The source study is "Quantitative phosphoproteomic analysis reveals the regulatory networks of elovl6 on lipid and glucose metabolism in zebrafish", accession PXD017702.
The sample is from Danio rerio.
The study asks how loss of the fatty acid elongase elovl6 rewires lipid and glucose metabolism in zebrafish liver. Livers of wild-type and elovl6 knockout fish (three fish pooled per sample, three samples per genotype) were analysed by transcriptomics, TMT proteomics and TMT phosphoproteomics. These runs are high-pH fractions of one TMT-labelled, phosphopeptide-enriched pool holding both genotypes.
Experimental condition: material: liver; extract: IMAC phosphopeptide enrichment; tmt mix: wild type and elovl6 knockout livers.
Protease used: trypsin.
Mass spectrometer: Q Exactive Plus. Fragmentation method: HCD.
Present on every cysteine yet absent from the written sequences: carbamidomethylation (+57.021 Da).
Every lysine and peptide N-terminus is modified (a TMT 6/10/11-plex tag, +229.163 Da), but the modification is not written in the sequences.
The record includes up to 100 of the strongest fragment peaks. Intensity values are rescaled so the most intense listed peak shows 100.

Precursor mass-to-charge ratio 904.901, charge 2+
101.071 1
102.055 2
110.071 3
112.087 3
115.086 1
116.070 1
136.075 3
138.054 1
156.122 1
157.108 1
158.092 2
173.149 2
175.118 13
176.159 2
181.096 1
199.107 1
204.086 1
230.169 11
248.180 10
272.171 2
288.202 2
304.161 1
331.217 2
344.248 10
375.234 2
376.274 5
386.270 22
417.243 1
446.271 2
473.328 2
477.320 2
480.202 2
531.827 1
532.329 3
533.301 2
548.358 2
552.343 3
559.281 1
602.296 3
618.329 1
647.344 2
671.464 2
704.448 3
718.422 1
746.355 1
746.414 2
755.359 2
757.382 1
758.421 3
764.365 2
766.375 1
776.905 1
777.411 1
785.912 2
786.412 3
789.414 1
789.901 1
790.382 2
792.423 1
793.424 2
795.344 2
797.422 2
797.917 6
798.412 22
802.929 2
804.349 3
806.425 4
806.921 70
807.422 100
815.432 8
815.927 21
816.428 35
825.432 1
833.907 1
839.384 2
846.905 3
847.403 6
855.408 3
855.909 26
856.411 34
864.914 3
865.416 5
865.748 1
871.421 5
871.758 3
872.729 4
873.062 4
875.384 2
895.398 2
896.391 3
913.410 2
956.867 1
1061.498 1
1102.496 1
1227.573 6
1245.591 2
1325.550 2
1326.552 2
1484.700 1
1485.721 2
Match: RPS[+79.9663]MDS[+79.9663]VNSASLR [very strong, 99%]
Molecular formula: C64[13C]4H120N21[15N]O29P2S
Bond coverage: 9 of 12
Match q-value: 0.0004
Measured neutral mass: 1807.787 Da
Order taken from the database: P2-D5
Annotated peaks: {"y1": 175.118, "y2": 288.202, "y3": 375.234, "y4": 446.271, "y5": 533.301, "y6": 647.344, "y7": 746.414, "y8": 913.410, "b1": 386.270, "b5": 896.391, "y1-H2O": 157.108, "y1-NH3": 158.092, "y8-H3PO4": 815.432, "y8-H2O": 895.398, "y10-H3PO4": 1061.498, "y12-H3PO4": 1325.550, "b3-H3PO4": 552.343, "b5-H3PO4": 798.412, "parent-H3PO4++": 855.909, "imm. R-NH3": 112.087, "intact tag": 230.169, "parent-H3PO4++ iso1": 856.411, "y12-H3PO4 iso1": 1326.552}